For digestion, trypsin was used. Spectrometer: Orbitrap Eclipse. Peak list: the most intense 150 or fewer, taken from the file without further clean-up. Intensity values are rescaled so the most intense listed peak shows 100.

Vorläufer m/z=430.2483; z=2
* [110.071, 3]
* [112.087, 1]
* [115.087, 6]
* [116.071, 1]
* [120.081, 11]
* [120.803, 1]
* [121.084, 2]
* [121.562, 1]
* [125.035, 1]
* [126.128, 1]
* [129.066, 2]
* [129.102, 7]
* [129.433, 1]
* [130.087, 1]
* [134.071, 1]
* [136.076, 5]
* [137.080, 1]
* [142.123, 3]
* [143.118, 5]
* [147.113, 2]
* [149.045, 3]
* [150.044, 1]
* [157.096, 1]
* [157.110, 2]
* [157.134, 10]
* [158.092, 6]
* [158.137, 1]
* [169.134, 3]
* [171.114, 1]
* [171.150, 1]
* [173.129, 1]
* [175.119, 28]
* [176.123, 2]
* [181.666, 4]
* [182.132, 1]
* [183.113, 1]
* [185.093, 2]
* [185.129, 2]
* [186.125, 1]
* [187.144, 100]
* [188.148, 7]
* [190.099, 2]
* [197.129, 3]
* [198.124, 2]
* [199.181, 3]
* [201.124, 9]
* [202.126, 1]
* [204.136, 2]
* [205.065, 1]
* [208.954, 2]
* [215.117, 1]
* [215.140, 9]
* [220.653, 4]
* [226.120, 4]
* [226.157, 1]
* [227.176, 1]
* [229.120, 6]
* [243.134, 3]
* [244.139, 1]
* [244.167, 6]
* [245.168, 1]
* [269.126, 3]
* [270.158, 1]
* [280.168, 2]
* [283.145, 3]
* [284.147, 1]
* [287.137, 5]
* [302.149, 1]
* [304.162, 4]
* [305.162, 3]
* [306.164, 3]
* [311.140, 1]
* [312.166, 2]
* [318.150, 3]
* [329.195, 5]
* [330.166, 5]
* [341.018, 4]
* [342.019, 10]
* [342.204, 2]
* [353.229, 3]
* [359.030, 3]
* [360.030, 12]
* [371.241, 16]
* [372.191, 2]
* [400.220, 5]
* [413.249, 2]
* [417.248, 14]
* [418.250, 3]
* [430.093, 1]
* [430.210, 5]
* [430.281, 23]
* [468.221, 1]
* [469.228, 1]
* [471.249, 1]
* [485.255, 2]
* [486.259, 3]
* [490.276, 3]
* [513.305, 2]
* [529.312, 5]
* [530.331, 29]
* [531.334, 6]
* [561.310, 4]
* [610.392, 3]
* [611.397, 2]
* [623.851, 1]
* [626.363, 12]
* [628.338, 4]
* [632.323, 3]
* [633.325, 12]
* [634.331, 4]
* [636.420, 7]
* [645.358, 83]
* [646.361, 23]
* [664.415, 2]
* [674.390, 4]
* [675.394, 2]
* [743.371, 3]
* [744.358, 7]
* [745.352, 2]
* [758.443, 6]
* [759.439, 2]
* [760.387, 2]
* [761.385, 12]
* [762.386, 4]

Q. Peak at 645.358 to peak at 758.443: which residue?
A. The gap comes to 113.085. The residue that fits is leucine or isoleucine (L/I), residue mass 113.084.

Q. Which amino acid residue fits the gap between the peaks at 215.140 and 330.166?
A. The observed gap, 115.026, agrees with the residue mass of aspartate (D), 115.027.

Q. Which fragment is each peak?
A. 187.14 (a_2) | 645.36 (y_5) | 530.33 (y_4) | 175.12 (y_1) | 646.36 (y_5 iso1) | 417.25 (y_3) | 201.12 (LD-28 internal) | 215.14 (b_2) | 188.15 (a_2 iso1) | 758.44 (y_6) | 531.33 (y_4 iso1) | 229.12 (LD internal) | 158.09 (y_1-17) | 330.17 (b_3) | 287.14 (y_2-17) | 400.22 (y_3-17) | 304.16 (y_2) | 628.34 (y_5-17) | 243.13 (LE internal) | 197.13 (b_2-18) | 199.18 (IL-28 internal) | 418.25 (y_3 iso1) | 342.20 (LDI internal) | 176.12 (y_1 iso1) | 157.11 (y_1-18) | 513.31 (y_4-17) | 227.18 (IL internal) | 471.25 (DILE internal) | 244.14 (LE internal iso1) | 202.13 (LD-28 internal iso1) | 112.09 (imm(R-17))

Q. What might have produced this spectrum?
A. TLDILER
Assignment confidence: 99%
Alternative assignments: nothing close

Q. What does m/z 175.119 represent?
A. mz=175.119; ion=y_1; description=the last residue (R), charge 1+

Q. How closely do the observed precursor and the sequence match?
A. Error +1.1 ppm vs. calculated m/z 430.2478.

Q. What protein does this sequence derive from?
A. Conserved protein (Rv0530, O06396), residues 257 to 263.